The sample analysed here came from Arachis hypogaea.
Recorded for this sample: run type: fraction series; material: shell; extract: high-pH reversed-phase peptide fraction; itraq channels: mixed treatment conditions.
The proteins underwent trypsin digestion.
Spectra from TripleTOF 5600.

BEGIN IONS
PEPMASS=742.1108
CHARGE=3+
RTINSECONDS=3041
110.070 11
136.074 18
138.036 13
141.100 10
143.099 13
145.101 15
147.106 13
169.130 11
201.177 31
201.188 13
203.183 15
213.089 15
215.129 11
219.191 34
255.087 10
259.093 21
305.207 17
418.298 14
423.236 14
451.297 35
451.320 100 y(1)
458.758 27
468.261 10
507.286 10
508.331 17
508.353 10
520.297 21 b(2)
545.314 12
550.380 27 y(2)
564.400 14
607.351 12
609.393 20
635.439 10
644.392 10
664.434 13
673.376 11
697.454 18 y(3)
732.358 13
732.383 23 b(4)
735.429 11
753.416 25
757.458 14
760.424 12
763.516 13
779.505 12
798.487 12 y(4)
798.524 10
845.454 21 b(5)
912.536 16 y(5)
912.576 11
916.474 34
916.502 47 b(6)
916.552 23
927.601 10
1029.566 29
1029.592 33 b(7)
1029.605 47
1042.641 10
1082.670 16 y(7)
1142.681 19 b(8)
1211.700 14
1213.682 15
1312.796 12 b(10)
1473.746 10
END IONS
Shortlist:
1) [iTRAQ8plex]-SQPDLAILAVNTFVK[iTRAQ8plex]: high, 99%
Mods: an iTRAQ 8-plex tag on the N-terminus and an iTRAQ 8-plex tag on K15 | Chemical formula: C88[13C]14H170N24[15N]2O28 | Calculated mass: 2223.3088 Da | Precursor error: +0.8 ppm | Bonds covered: 11 of 14 | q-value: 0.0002